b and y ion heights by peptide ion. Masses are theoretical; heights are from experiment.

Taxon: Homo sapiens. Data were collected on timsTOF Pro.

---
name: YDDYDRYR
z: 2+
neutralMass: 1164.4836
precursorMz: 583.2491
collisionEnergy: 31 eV
mzs: [279.10, 338.18, 394.12, 494.28, 609.31, 672.21, 828.32, 887.40, 1002.43]
intensities: [0.70, 1.00, 0.47, 0.41, 0.50, 0.46, 0.24, 0.34, 0.36]
annotation: ["b2", "y2", "b3", "y3", "y4", "b5", "b6", "y6", "y7"]

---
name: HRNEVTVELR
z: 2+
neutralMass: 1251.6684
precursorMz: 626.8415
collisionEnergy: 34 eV
mzs: [288.20, 294.17, 408.21, 537.25, 636.32, 716.43, 737.37, 836.44, 845.47, 959.52, 965.48]
intensities: [0.63, 0.52, 0.42, 1.00, 0.20, 0.33, 0.26, 0.41, 0.35, 0.48, 0.43]
annotation: ["y2", "b2", "b3", "b4", "b5", "y6", "b6", "b7", "y7", "y8", "b8"]

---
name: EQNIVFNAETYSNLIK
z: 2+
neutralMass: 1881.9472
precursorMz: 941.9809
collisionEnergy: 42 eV
mzs: [258.11, 260.20, 372.15, 373.28, 485.24, 574.36, 584.30, 731.37, 737.42, 838.47, 845.42, 916.45, 967.51, 1038.55, 1045.49, 1146.54, 1152.59, 1299.66, 1398.73, 1511.81, 1625.85]
intensities: [0.97, 0.38, 1.00, 0.34, 0.99, 0.37, 0.91, 0.74, 0.60, 0.52, 0.53, 0.39, 0.70, 0.47, 0.28, 0.34, 0.38, 0.31, 0.73, 0.22, 0.14]
annotation: ["b2", "y2", "b3", "y3", "b4", "y5", "b5", "b6", "y6", "y7", "b7", "b8", "y8", "y9", "b9", "b10", "y10", "y11", "y12", "y13", "y14"]

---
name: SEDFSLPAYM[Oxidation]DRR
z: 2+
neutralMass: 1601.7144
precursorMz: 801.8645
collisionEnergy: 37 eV
mzs: [331.22, 332.11, 479.18, 566.21, 593.28, 679.29, 756.35, 776.35, 924.44, 1157.48]
intensities: [0.56, 0.84, 0.43, 0.39, 0.83, 0.24, 0.32, 1.00, 0.11, 0.69]
annotation: ["y2", "b3", "b4", "b5", "y4", "b6", "y5", "b7", "y7", "b10"]

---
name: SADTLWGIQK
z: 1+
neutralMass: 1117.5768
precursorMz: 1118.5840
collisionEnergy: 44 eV
mzs: [388.26, 445.28, 488.24, 631.36, 731.34, 744.44, 844.42, 845.49, 972.48]
intensities: [0.57, 0.57, 0.66, 1.00, 0.61, 0.23, 0.70, 0.32, 0.36]
annotation: ["y3", "y4", "b5", "y5", "b7", "y6", "b8", "y7", "b9"]

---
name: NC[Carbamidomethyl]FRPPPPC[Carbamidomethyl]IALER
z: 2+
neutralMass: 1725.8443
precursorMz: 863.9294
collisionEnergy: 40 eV
mzs: [275.08, 417.25, 422.15, 488.28, 578.25, 601.37, 858.45, 955.50, 1052.56, 1126.49, 1149.61, 1310.61, 1552.74]
intensities: [0.51, 0.35, 0.61, 0.09, 1.00, 0.30, 0.14, 0.07, 0.54, 0.43, 0.07, 0.19, 0.52]
annotation: ["b2", "y3", "b3", "y4", "b4", "y5", "y7", "y8", "y9", "b9", "y10", "b11", "b13"]